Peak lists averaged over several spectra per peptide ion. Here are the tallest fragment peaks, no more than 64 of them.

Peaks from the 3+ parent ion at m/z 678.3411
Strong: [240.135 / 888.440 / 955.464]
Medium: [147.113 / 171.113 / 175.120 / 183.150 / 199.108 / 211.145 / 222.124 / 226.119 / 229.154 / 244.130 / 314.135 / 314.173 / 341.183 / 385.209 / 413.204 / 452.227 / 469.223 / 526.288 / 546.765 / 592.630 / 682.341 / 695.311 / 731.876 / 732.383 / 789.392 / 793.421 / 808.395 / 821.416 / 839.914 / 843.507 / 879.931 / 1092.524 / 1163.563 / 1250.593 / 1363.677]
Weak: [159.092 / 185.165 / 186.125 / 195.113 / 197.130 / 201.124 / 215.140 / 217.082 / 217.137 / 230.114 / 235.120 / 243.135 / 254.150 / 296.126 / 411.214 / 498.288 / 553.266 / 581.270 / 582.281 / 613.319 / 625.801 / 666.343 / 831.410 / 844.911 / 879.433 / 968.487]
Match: EKPTDVLSAHFINEYNR 99%
Modifications: none | Chemical formula: C90H137N25O29 | Calculated monoisotopic mass: 2032.0014 Da | Intensity explained: 66% | Order taken from the database: E1-K2, Y15-N16
Peak assignments: {"240.135": "b(2)-H2O", "888.440": "y(15) 2+", "955.464": "y(7)", "1250.593": "y(10)", "1092.524": "y(8)", "314.135": "internal PTD", "808.395": "y(6)", "695.311": "y(5)", "413.204": "internal PTDV", "839.914": "y(14) 2+", "789.392": "y(13) 2+", "1163.563": "y(9)", "1363.677": "y(11)", "732.383": "y(12) 2+ 13C", "546.765": "y(8) 2+", "171.113": "internal PT-CO", "175.120": "y(1)", "731.876": "y(12) 2+", "592.630": "y(15) 3+", "682.341": "y(11) 2+", "199.108": "internal PT", "452.227": "y(3)", "879.931": "y(15)-NH3 2+", "526.288": "internal PTDVL", "625.801": "y(10) 2+", "296.126": "internal PTD-H2O", "553.266": "b(5)-H2O", "201.124": "internal LS", "581.270": "y(4)", "879.433": "y(15)-H2O 2+", "613.319": "b(11) 2+", "582.281": "y(9) 2+", "217.082": "internal TD"}

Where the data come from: The sample was sourced from Escherichia coli. Fragmentation technique: HCD.